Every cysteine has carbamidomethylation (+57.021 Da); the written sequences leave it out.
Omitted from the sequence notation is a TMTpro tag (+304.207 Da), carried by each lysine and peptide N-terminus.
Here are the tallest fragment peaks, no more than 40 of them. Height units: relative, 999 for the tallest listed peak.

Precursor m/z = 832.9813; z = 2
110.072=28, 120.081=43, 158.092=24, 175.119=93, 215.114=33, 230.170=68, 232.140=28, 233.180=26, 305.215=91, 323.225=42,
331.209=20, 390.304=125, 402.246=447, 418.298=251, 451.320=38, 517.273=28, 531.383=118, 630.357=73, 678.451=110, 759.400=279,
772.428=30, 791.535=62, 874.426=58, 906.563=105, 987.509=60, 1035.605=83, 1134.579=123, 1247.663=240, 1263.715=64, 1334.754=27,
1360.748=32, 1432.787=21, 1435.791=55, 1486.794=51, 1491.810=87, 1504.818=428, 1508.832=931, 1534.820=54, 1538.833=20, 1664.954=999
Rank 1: ILFIDEIDAVGR, very high
Formula: C70[13C]7H126N16[15N]2O22
Theoretical neutral mass: 1663.9470 Da
Explained intensity: 65%
Bond coverage: 11 of 11
Assignments:
1664.954,precursor
402.246,y4
759.400,y7
418.298,b1
1247.663,y11
390.304,a1
1134.579,y10
531.383,b2
678.451,b3
906.563,b5
175.119,y1
305.215,cleaved tag
1035.605,b6
630.357,y6
1263.715,b8
791.535,b4
987.509,y9
874.426,y8
120.081,F immonium
215.114,y2-NH3
232.140,y2
517.273,y5
1334.754,b9
158.092,y1-NH3
331.209,y3

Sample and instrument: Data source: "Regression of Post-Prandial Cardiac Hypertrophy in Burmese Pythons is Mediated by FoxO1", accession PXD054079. Taxonomy: Python bivittatus. The sample: material: heart ventricle tissue; mixed: pooled feeding timepoints (TMT multiplex). The protease used was trypsin. Instrument used: Q Exactive HF-X. The software merged each recognised isotope cluster into one peak at charge 1.